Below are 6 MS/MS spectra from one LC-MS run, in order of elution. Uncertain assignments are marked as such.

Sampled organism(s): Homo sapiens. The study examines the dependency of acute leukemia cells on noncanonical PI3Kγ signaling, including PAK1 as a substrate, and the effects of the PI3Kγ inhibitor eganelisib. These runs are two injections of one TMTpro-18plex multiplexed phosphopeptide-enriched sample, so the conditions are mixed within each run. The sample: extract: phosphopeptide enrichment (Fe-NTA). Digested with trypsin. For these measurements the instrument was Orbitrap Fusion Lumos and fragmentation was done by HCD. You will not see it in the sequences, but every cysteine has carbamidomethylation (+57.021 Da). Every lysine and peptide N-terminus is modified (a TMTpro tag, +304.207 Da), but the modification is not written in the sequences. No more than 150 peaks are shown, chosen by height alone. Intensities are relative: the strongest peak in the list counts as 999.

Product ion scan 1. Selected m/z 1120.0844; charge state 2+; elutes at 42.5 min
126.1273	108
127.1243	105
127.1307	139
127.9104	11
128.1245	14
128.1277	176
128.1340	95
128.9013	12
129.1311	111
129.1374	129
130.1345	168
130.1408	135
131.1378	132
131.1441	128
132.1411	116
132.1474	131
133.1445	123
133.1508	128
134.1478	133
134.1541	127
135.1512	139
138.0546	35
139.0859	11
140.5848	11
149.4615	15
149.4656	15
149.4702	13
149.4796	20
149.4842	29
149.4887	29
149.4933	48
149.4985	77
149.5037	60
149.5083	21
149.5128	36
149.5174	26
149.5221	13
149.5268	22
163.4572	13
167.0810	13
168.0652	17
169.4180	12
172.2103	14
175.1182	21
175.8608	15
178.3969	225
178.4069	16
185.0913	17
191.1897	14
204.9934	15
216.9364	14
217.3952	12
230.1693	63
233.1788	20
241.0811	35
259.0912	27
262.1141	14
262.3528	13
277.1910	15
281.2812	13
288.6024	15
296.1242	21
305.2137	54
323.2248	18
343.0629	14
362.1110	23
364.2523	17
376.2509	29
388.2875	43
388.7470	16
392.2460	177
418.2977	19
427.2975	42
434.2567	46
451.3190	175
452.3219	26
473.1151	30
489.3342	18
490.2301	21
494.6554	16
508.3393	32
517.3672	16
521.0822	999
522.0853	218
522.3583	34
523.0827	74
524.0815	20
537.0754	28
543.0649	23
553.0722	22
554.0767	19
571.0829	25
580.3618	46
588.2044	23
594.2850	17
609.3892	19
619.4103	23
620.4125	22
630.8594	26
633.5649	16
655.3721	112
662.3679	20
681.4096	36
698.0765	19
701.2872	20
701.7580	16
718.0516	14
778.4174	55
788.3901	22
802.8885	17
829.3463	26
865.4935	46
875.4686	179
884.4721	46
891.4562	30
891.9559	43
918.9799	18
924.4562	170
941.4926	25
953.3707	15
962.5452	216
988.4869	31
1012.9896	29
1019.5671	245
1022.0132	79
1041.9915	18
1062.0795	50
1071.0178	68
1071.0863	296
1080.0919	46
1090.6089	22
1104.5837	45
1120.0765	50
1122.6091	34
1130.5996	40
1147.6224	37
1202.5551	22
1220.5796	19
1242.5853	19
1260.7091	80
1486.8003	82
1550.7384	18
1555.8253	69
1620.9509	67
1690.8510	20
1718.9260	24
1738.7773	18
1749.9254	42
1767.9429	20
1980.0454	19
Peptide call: SPPS[+79.9663]PELQGPPSTEK (secure, 99%)
Elemental formula: C83[13C]14H158N19[15N]4O34P
Calculated mass: 2238.1430 Da
Identified fragments:
- reporter, 126.1273
- reporter, 127.1243
- reporter, 127.1307
- reporter, 128.1245
- reporter, 128.1277
- reporter, 128.1340
- reporter, 129.1311
- reporter, 129.1374
- reporter, 130.1345
- reporter, 130.1408
- reporter, 131.1378
- reporter, 131.1441
- reporter, 132.1411
- reporter, 132.1474
- reporter, 133.1445
- reporter, 133.1508
- reporter, 134.1478
- reporter, 134.1541
- reporter, 135.1512
- intact tag, 305.2137
- int. PPS[+79.9663], 362.1110
- a1, 364.2523
- b1, 392.2460
- y1, 451.3190
- y1 13C, 452.3219
- y2, 580.3618
- int. PPS[+79.9663]PE, 588.2044
- y9^2+, 630.8594
- b4-H3PO4, 655.3721
- y3, 681.4096
- int. PPS[+79.9663]PEL, 701.2872
- y12-H3PO4^2+, 778.4174
- y5, 865.4935
- y14-H3PO4^2+, 875.4686
- y14^2+, 924.4562
- y6, 962.5452
- y7, 1019.5671
- precursor-H3PO4^2+, 1071.0863
- precursor^2+, 1120.0765
- b8-H3PO4, 1122.6091
- y8-NH3, 1130.5996
- y8, 1147.6224
- b8, 1220.5796
- y9, 1260.7091
- y11, 1486.8003
- y12-H3PO4, 1555.8253
- b14-H3PO4, 1690.8510
- y14-H3PO4, 1749.9254

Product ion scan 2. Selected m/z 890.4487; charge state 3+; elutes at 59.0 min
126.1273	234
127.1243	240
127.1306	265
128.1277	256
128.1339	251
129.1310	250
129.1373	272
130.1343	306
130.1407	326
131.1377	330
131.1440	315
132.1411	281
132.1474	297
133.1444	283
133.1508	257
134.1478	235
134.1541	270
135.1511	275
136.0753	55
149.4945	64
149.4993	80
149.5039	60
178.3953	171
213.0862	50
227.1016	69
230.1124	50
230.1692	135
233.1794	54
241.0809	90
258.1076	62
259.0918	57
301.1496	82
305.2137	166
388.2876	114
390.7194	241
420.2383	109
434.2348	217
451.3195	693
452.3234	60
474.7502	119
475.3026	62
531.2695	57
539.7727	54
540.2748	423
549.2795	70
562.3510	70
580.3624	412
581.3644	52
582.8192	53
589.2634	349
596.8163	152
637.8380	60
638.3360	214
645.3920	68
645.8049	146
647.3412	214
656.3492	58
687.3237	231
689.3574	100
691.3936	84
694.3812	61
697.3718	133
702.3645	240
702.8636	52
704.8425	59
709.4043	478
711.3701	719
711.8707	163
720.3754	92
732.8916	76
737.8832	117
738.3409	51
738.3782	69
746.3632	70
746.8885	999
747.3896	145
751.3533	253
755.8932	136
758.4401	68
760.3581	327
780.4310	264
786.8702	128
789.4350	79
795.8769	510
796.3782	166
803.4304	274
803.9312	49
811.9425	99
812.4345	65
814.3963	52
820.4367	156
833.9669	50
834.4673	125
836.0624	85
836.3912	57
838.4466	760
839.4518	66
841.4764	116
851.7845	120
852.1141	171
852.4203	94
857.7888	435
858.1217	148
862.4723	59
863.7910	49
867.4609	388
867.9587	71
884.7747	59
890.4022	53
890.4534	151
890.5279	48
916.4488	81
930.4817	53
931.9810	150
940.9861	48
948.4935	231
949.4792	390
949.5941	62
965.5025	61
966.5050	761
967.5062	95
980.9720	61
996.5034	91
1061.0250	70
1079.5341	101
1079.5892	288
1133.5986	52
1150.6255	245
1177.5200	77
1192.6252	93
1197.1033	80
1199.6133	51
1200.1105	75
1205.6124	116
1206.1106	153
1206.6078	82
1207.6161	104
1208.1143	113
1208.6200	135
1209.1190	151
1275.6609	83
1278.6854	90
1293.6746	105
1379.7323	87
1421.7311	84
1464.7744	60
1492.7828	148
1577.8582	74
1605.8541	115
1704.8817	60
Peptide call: RSYS[+79.9663]SPDITQAIQEEEK (probable, 85%); else RSYSS[+79.9663]PDITQAIQEEEK (outside chance, 10%)
Too few site-determining ions to place the modification firmly.
Elemental formula: C99[13C]14H184N25[15N]4O42P
Calculated mass: 2668.3242 Da
Identified fragments for the leading candidate:
- reporter, 126.1273
- reporter, 127.1243
- reporter, 127.1306
- reporter, 128.1277
- reporter, 128.1339
- reporter, 129.1310
- reporter, 129.1373
- reporter, 130.1343
- reporter, 130.1407
- reporter, 131.1377
- reporter, 131.1440
- reporter, 132.1411
- reporter, 132.1474
- reporter, 133.1444
- reporter, 133.1508
- reporter, 134.1478
- reporter, 134.1541
- reporter, 135.1511
- imm(Y), 136.0753
- int. PD, 213.0862
- int. TQ, 230.1124
- int. EE-H2O, 241.0809
- int. QE, 258.1076
- int. EE, 259.0918
- int. TQA, 301.1496
- intact tag, 305.2137
- b4-H3PO4^2+, 390.7194
- b5-H3PO4^2+, 434.2348
- y1, 451.3195
- y1 13C, 452.3234
- y5-H2O^2+, 474.7502
- b7-H3PO4^2+, 540.2748
- y2-H2O, 562.3510
- y2, 580.3624
- y2 13C, 581.3644
- b7^2+, 589.2634
- b8-H3PO4^2+, 596.8163
- b8^2+, 645.8049
- b9-H3PO4^2+, 647.3412
- b9-H2O^2+, 687.3237
- y3-H2O, 691.3936
- b3-NH3, 694.3812
- y3, 709.4043
- b10-H3PO4^2+, 711.3701
- b10-H3PO4^2+ 13C, 711.8707
- b11-H3PO4^2+, 746.8885
- b11-H3PO4^2+ 13C, 747.3896
- b10-H2O^2+, 751.3533
- b10^2+, 760.3581
- b4-H3PO4, 780.4310
- b11-H2O^2+, 786.8702
- b11^2+, 795.8769
- b11^2+ 13C, 796.3782
- b12-H3PO4^2+, 803.4304
- b12-H3PO4^2+ 13C, 803.9312
- y4-H2O, 820.4367
- y4, 838.4466
- y4 13C, 839.4518
- b12^2+, 852.4203
- precursor-H3PO4^3+, 857.7888
- precursor-H3PO4^3+ 13C, 858.1217
- b5-H3PO4, 867.4609
- precursor-NH3^3+, 884.7747
- precursor^3+, 890.4534
- b13^2+, 916.4488
- b14-H3PO4^2+, 931.9810
- y5-H2O, 948.4935
- y5-NH3, 949.4792
- y5, 966.5050
- y5 13C, 967.5062
- b14^2+, 980.9720
- b15-H3PO4^2+, 996.5034
- b16-H3PO4^2+, 1061.0250
- b7-H3PO4, 1079.5341
- y6, 1079.5892
- y7-NH3, 1133.5986
- y7, 1150.6255
- b7, 1177.5200
- b8-H3PO4, 1192.6252
- y8, 1278.6854
- b9-H3PO4, 1293.6746
- y9, 1379.7323
- b10-H3PO4, 1421.7311
- b11-H3PO4, 1492.7828
- b12-H3PO4, 1605.8541
- y12, 1704.8817

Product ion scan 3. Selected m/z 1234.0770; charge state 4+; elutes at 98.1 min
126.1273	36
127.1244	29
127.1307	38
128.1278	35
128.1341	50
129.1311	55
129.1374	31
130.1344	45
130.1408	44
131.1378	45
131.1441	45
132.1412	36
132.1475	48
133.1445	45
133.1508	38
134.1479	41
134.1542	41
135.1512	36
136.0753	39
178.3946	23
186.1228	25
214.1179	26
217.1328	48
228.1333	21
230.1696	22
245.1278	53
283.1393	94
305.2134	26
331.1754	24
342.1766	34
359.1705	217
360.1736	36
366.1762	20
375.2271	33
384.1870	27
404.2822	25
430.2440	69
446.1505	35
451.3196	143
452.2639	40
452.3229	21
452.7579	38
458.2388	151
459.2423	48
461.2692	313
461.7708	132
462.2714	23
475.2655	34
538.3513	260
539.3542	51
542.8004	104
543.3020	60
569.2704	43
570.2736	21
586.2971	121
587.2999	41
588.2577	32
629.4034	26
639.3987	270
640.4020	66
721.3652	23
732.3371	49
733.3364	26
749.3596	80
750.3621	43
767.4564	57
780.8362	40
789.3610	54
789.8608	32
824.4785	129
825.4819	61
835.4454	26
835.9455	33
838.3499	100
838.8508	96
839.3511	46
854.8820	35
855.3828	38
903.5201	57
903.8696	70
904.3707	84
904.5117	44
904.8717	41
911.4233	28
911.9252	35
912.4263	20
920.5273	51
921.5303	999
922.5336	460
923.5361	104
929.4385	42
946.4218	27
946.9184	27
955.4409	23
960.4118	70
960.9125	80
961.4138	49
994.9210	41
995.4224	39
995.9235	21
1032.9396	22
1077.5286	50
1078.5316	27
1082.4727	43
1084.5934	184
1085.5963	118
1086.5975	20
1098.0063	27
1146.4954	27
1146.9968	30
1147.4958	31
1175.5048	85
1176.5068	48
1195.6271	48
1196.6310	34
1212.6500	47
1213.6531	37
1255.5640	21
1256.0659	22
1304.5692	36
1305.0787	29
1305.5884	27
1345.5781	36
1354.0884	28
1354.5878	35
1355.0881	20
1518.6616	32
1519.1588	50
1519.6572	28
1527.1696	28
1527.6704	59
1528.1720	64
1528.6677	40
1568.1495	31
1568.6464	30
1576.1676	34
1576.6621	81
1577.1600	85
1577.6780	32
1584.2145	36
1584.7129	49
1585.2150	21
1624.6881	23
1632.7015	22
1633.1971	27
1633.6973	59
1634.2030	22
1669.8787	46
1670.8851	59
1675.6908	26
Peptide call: VRS[+79.9663]SDMDQQEDMISGVENSNVSENDIPFNVQYPGQTSK (favoured, 65%); else VRSS[+79.9663]DMDQQEDMISGVENSNVSENDIPFNVQYPGQTSK (outside chance, 30%)
Too few site-determining ions to place the modification firmly.
Identified fragments for the leading candidate:
- reporter, 126.1273
- reporter, 127.1244
- reporter, 127.1307
- reporter, 128.1278
- reporter, 128.1341
- reporter, 129.1311
- reporter, 129.1374
- reporter, 130.1344
- reporter, 130.1408
- reporter, 131.1378
- reporter, 131.1441
- reporter, 132.1412
- reporter, 132.1475
- reporter, 133.1445
- reporter, 133.1508
- reporter, 134.1479
- reporter, 134.1542
- reporter, 135.1512
- imm(Y), 136.0753
- int. NV-CO, 186.1228
- int. NV, 214.1179
- int. PF-CO, 217.1328
- int. VQ, 228.1333
- int. PF, 245.1278
- int. PGQ, 283.1393
- intact tag, 305.2134
- int. NVQ, 342.1766
- int. PFN, 359.1705
- int. PFN 13C, 360.1736
- y4-H2O^2+, 375.2271
- int. PGQT, 384.1870
- b1, 404.2822
- int. SEND, 446.1505
- y1, 451.3196
- y6-H2O^2+, 452.2639
- y1 13C, 452.3229
- y6-NH3^2+, 452.7579
- int. PFNV, 458.2388
- int. PFNV 13C, 459.2423
- y6^2+, 461.2692
- y6^2+ 13C, 461.7708
- y6^2+ 13C2, 462.2714
- y2, 538.3513
- y2 13C, 539.3542
- y7^2+, 542.8004
- y7^2+ 13C, 543.3020
- int. PFNVQ, 586.2971
- int. PFNVQ 13C, 587.2999
- b7^2+, 588.2577
- b3-H3PO4, 629.4034
- y3, 639.3987
- y3 13C, 640.4020
- int. PFNVQY, 749.3596
- int. PFNVQY 13C, 750.3621
- y4, 767.4564
- b10^2+, 780.8362
- b11-H3PO4^2+, 789.3610
- b11-H3PO4^2+ 13C, 789.8608
- y5, 824.4785
- y5 13C, 825.4819
- y12^2+, 835.4454
- y12^2+ 13C, 835.9455
- b11^2+, 838.3499
- b11^2+ 13C, 838.8508
- b11^2+ 13C2, 839.3511
- b12-H3PO4^2+, 854.8820
- b12-H3PO4^2+ 13C, 855.3828
- y6-H2O, 903.5201
- b12^2+, 903.8696
- b12^2+ 13C, 904.3707
- y6-NH3, 904.5117
- b12^2+ 13C2, 904.8717
- b5-H2O, 911.4233
- b5-H2O 13C, 912.4263
- y6, 921.5303
- y6 13C, 922.5336
- y6 13C2, 923.5361
- b5, 929.4385
- b13^2+, 960.4118
- b13^2+ 13C, 960.9125
- b13^2+ 13C2, 961.4138
- b14-H2O^2+, 994.9210
- b14-H2O^2+ 13C, 995.4224
- b14-H2O^2+ 13C2, 995.9235
- b7-H3PO4, 1077.5286
- b7-H3PO4 13C, 1078.5316
- y7, 1084.5934
- y7 13C, 1085.5963
- y7 13C2, 1086.5975
- b17^2+, 1146.4954
- b17^2+ 13C, 1146.9968
- b17^2+ 13C2, 1147.4958
- b7, 1175.5048
- b7 13C, 1176.5068
- y8-NH3, 1195.6271
- y8-NH3 13C, 1196.6310
- y8, 1212.6500
- y8 13C, 1213.6531
- b25-H3PO4^2+, 1527.1696
- b25-H3PO4^2+ 13C, 1527.6704
- b25-H3PO4^2+ 13C2, 1528.1720
- b25-H3PO4^2+ 13C3, 1528.6677
- b25^2+, 1576.1676
- b25^2+ 13C, 1576.6621
- b25^2+ 13C2, 1577.1600
- b26^2+, 1632.7015
- b26^2+ 13C, 1633.1971
- b26^2+ 13C2, 1633.6973
- b26^2+ 13C3, 1634.2030
- y12, 1669.8787
- y12 13C, 1670.8851
- b11, 1675.6908

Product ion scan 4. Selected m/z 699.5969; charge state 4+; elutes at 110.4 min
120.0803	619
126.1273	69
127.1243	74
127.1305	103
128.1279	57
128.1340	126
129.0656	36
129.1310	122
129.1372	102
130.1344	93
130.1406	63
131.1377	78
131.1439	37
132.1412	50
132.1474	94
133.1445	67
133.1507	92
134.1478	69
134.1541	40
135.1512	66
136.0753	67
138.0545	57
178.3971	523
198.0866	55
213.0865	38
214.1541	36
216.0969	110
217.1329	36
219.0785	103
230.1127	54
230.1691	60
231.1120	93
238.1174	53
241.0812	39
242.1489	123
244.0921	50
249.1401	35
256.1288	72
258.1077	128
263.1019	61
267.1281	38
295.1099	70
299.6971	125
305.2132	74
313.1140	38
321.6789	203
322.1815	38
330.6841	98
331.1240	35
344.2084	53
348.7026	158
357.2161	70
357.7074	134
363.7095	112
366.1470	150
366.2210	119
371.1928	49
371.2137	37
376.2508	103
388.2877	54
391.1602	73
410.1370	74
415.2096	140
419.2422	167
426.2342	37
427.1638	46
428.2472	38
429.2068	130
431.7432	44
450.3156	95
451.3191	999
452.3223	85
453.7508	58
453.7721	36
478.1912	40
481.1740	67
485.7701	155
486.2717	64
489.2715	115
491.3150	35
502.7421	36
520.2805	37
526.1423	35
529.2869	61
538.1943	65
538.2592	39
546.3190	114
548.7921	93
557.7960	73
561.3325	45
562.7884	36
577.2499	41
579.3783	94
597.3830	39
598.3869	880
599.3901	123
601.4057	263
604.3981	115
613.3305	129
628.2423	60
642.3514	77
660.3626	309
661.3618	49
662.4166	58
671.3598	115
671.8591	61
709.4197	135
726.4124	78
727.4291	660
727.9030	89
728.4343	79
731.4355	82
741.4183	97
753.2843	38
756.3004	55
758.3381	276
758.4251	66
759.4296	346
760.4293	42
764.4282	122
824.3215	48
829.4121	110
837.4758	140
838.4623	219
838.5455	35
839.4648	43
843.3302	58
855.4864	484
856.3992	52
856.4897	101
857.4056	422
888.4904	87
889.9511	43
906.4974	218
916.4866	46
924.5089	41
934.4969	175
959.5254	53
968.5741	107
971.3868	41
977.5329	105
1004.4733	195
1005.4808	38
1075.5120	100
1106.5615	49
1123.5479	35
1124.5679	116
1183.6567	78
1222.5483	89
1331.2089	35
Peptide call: ATS[+79.9663]NVFAM[+15.9949]FDQSQIQEFK (uncertain, 55%); else AT[+79.9663]SNVFAM[+15.9949]FDQSQIQEFK (uncertain, 40%)
Too few site-determining ions to place the modification firmly.
Identified fragments for the leading candidate:
- imm(F), 120.0803
- reporter, 126.1273
- reporter, 127.1243
- reporter, 127.1305
- reporter, 128.1279
- reporter, 128.1340
- reporter, 129.1310
- reporter, 129.1372
- reporter, 130.1344
- reporter, 130.1406
- reporter, 131.1377
- reporter, 131.1439
- reporter, 132.1412
- reporter, 132.1474
- reporter, 133.1445
- reporter, 133.1507
- reporter, 134.1478
- reporter, 134.1541
- reporter, 135.1512
- int. QS-H2O, 198.0866
- int. QI-CO, 214.1541
- int. QS, 216.0969
- int. AM[+15.9949], 219.0785
- int. QE-CO, 230.1127
- int. QI, 242.1489
- int. DQ, 244.0921
- int. QE, 258.1077
- int. FD, 263.1019
- int. M[+15.9949]F, 295.1099
- y2^2+, 299.6971
- intact tag, 305.2132
- int. DQS-H2O, 313.1140
- int. DQS, 331.1240
- int. FAM[+15.9949], 366.1470
- int. IQE, 371.1928
- b1, 376.2508
- int. FDQ, 391.1602
- int. M[+15.9949]FD, 410.1370
- y4-H2O^2+, 419.2422
- y4^2+, 428.2472
- y1, 451.3191
- y1 13C, 452.3223
- int. FDQS, 478.1912
- int. AM[+15.9949]FD, 481.1740
- int. M[+15.9949]FDQ, 538.1943
- b3-H3PO4, 546.3190
- y2, 598.3869
- y2 13C, 599.3901
- b4-H3PO4, 660.3626
- b4-H3PO4 13C, 661.3618
- y3-H2O, 709.4197
- y3, 727.4291
- y3 13C, 728.4343
- b4, 758.3381
- b5-H3PO4, 759.4296
- b5-H3PO4 13C, 760.4293
- a5, 829.4121
- y4-H2O, 837.4758
- y4-NH3, 838.4623
- y4-NH3 13C, 839.4648
- y4, 855.4864
- y4 13C, 856.4897
- b5, 857.4056
- b6-H3PO4, 906.4974
- y5, 968.5741
- b7-H3PO4, 977.5329
- b6, 1004.4733
- b6 13C, 1005.4808
- b7, 1075.5120
- b8-H3PO4, 1124.5679
- y7, 1183.6567
- b8, 1222.5483

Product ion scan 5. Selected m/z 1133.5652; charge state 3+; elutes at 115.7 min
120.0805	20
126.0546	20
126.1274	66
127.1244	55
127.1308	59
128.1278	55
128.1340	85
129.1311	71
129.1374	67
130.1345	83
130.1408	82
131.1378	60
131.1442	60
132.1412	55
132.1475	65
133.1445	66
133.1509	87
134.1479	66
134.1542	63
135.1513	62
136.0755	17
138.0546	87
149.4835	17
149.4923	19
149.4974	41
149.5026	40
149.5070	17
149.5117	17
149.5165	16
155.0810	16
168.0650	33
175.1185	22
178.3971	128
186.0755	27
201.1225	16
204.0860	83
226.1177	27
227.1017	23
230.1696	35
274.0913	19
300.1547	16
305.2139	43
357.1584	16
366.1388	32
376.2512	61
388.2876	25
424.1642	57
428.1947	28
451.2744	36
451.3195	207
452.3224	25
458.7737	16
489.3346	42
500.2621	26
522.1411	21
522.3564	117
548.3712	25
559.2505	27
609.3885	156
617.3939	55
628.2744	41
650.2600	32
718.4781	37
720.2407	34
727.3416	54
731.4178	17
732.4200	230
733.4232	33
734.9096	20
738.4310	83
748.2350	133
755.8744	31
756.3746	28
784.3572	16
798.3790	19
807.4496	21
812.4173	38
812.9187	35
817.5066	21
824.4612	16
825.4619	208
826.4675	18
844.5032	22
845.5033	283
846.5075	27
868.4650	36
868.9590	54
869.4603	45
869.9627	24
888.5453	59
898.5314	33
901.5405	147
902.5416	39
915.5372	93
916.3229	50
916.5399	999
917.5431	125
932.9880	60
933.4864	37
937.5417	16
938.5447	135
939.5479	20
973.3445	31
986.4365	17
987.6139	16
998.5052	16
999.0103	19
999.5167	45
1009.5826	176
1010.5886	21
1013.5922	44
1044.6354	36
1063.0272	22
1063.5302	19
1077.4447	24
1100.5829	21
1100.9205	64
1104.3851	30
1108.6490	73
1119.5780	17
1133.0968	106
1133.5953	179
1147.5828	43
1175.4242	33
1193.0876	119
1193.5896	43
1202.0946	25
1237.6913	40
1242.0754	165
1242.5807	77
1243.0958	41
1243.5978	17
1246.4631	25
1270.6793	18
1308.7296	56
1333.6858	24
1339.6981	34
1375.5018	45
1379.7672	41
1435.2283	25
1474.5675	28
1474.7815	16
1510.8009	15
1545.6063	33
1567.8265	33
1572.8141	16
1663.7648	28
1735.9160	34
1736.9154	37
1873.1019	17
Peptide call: ALQDLAPPCS[+79.9663]PEPAGMAAEVALSESAK (secure, 99%)
Elemental formula: C131[13C]14H239N32[15N]4O50PS2
Calculated mass: 3397.6796 Da
Identified fragments:
- reporter, 126.1274
- reporter, 127.1244
- reporter, 127.1308
- reporter, 128.1278
- reporter, 128.1340
- reporter, 129.1311
- reporter, 129.1374
- reporter, 130.1345
- reporter, 130.1408
- reporter, 131.1378
- reporter, 131.1442
- reporter, 132.1412
- reporter, 132.1475
- reporter, 133.1445
- reporter, 133.1509
- reporter, 134.1479
- reporter, 134.1542
- reporter, 135.1513
- int. LS, 201.1225
- int. PAG, 226.1177
- int. PE, 227.1017
- int. DLA, 300.1547
- intact tag, 305.2139
- int. PAGM, 357.1584
- b1, 376.2512
- int. PAGMA, 428.1947
- y1, 451.3195
- y1 13C, 452.3224
- b2, 489.3346
- int. PPCS[+79.9663], 522.1411
- y2, 522.3564
- y3, 609.3885
- b3, 617.3939
- b4, 732.4200
- b4 13C, 733.4232
- y4, 738.4310
- int. PPCS[+79.9663]PE, 748.2350
- y5-H2O, 807.4496
- a5, 817.5066
- y5, 825.4619
- y5 13C, 826.4675
- b5, 845.5033
- b5 13C, 846.5075
- y15^2+, 868.4650
- y15^2+ 13C, 868.9590
- y15^2+ 13C2, 869.4603
- y15^2+ 13C3, 869.9627
- a6, 888.5453
- b6-H2O, 898.5314
- b6, 916.5399
- b6 13C, 917.5431
- y16^2+, 932.9880
- y16^2+ 13C, 933.4864
- y6, 938.5447
- y6 13C, 939.5479
- y7, 1009.5826
- y7 13C, 1010.5886
- b7, 1013.5922
- y8, 1108.6490
- y21-H3PO4^2+, 1193.0876
- y21-H3PO4^2+ 13C, 1193.5896
- y9, 1237.6913
- y21^2+, 1242.0754
- y21^2+ 13C, 1242.5807
- b9, 1270.6793
- y10, 1308.7296
- b10-H3PO4, 1339.6981
- y11, 1379.7672
- y12, 1510.8009
- y13, 1567.8265
- b12, 1663.7648
- y15, 1735.9160
- y15 13C, 1736.9154

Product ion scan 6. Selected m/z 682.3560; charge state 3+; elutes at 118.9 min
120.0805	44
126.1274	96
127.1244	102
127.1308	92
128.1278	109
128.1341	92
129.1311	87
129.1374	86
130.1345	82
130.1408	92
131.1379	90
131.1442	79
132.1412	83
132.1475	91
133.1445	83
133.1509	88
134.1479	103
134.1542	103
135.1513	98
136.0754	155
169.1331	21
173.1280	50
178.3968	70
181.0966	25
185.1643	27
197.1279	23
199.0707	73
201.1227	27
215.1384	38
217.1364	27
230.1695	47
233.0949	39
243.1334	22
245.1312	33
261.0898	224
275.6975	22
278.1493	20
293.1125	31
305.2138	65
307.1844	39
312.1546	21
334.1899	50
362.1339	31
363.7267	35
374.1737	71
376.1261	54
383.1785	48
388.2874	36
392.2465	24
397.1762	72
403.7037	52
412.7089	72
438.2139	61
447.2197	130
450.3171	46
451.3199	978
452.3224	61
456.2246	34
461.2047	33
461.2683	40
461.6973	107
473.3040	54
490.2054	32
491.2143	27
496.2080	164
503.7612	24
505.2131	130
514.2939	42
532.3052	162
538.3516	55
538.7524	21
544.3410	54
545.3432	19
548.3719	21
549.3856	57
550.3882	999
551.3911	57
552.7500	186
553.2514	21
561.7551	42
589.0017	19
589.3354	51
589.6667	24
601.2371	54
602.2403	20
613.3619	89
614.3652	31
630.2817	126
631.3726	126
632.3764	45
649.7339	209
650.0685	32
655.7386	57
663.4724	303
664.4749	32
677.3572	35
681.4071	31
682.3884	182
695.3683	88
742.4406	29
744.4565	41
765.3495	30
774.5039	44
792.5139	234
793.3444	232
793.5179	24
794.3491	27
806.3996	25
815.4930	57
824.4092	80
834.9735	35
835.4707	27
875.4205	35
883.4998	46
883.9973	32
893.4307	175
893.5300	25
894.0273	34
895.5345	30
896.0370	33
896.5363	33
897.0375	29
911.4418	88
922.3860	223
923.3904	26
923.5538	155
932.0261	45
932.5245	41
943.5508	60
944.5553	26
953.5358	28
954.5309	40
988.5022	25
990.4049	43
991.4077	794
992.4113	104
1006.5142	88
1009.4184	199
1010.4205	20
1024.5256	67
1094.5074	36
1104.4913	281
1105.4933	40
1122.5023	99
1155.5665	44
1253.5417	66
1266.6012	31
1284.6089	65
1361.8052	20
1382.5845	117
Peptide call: SS[+79.9663]AYESLMEIVK (probable, 90%); else S[+79.9663]SAYESLMEIVK (outside chance, 10%)
Too few site-determining ions to place the modification firmly.
Elemental formula: C75[13C]14H148N15[15N]4O30PS
Calculated mass: 2044.0449 Da
Identified fragments for the leading candidate:
- reporter, 126.1274
- reporter, 127.1244
- reporter, 127.1308
- reporter, 128.1278
- reporter, 128.1341
- reporter, 129.1311
- reporter, 129.1374
- reporter, 130.1345
- reporter, 130.1408
- reporter, 131.1379
- reporter, 131.1442
- reporter, 132.1412
- reporter, 132.1475
- reporter, 133.1445
- reporter, 133.1509
- reporter, 134.1479
- reporter, 134.1542
- reporter, 135.1513
- imm(Y), 136.0754
- int. SL-CO, 173.1280
- int. SL, 201.1227
- int. EI-CO, 215.1384
- int. LM-CO, 217.1364
- int. ME-CO, 233.0949
- int. EI, 243.1334
- int. LM, 245.1312
- int. ME, 261.0898
- y2^2+, 275.6975
- int. YE, 293.1125
- intact tag, 305.2138
- int. LME, 374.1737
- b1, 392.2465
- y1, 451.3199
- y1 13C, 452.3224
- int. ESLM, 461.2047
- b2-H3PO4, 461.2683
- b3-H3PO4, 532.3052
- y2, 550.3882
- y2 13C, 551.3911
- b3, 630.2817
- y3, 663.4724
- y3 13C, 664.4749
- b4-H3PO4, 695.3683
- a4, 765.3495
- y4-H2O, 774.5039
- y4, 792.5139
- b4, 793.3444
- y4 13C, 793.5179
- b4 13C, 794.3491
- b5-H3PO4, 824.4092
- b6-H3PO4, 911.4418
- b5, 922.3860
- b5 13C, 923.3904
- y5, 923.5538
- b6-H2O, 991.4077
- b6-H2O 13C, 992.4113
- b6, 1009.4184
- b6 13C, 1010.4205
- b7-H3PO4, 1024.5256
- a7, 1094.5074
- b7-H2O, 1104.4913
- b7-H2O 13C, 1105.4933
- b7, 1122.5023
- b8-H3PO4, 1155.5665
- b8, 1253.5417
- b9-H3PO4, 1284.6089
- b9, 1382.5845